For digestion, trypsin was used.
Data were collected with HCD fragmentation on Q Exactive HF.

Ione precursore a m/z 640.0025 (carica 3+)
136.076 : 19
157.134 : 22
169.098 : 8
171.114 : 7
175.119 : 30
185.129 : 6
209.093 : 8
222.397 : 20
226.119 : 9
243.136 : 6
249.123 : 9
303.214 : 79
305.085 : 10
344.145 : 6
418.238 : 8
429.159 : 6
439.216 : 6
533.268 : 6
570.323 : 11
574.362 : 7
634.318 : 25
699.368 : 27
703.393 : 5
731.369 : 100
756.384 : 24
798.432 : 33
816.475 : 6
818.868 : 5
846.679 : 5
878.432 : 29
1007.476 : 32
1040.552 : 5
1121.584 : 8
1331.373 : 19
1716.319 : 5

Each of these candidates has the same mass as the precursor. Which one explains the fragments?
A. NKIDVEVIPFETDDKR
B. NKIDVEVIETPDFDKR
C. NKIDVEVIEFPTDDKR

Option C. The counts of b and y ions that match are 9 for A, 9 for B and 12 for C.

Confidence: confident
Marked peaks: 175.119 = y1; 303.214 = y2; 418.238 = y3; 533.268 = y4; 634.318 = y5; 731.369 = y6; 878.432 = y7; 1007.476 = y8; 570.323 = b5; 699.368 = b6; 798.432 = b7; 1040.552 = b9; 226.119 = b2-NH3; 243.136 = int. IE; 344.145 = int. DVE; 429.159 = int. PTDD